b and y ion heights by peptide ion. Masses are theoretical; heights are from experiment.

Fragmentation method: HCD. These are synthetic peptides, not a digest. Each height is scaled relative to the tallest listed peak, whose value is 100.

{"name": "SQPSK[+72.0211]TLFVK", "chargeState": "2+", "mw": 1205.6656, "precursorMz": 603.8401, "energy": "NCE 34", "mass_to_charge": [147.113,216.098,246.181,393.250,496.295,506.334,607.381,807.497,894.529,961.499,991.582], "abundance": [22,43,8,8,57,8,13,10,26,8,100], "label": ["y1","b2","y2","y3","y8(2+)","y4","y5","y6","y7","b8","y8"]}

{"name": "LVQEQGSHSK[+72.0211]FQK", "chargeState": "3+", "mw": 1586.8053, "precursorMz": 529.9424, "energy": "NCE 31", "mass_to_charge": [147.113,213.160,275.171,341.218,422.240,440.220,467.243,495.754,559.783,622.356,624.304,688.334,709.388,721.357,737.868,742.373,846.447,933.479,990.500,1247.601,1375.660], "abundance": [50,100,14,17,27,5,9,34,23,8,44,76,43,3,58,1,15,6,46,8,1], "label": ["y1","b2","y2","b3","y3","b8(2+)","y7(2+)","y8(2+)","y9(2+)","y4","y10(2+)","y11(2+)","y5","b12(2+)","y12(2+)","b7","y6","y7","y8","y10","y11"]}

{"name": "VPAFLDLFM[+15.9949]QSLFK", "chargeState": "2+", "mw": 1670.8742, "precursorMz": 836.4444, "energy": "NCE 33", "mass_to_charge": [147.113,197.128,268.166,294.181,407.265,415.234,494.297,622.356,643.345,756.429,769.391,786.910,916.460,1029.544,1144.571,1257.655,1404.723,1475.760], "abundance": [39,100,77,45,16,39,30,20,11,11,35,15,56,32,70,56,37,35], "label": ["y1","b2","b3","y2","y3","b4","y4","y5","b6","b7","y6","y13(2+)","y7","y8","y9","y10","y11","y12"]}

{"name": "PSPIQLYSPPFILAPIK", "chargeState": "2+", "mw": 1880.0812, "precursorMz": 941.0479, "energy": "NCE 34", "mass_to_charge": [147.113,185.092,260.197,357.250,395.229,428.287,995.629,1082.661,1245.724,1358.808], "abundance": [100,55,22,90,38,39,63,60,62,31], "label": ["y1","b2","y2","y3","b4","y4","y9","y10","y11","y12"]}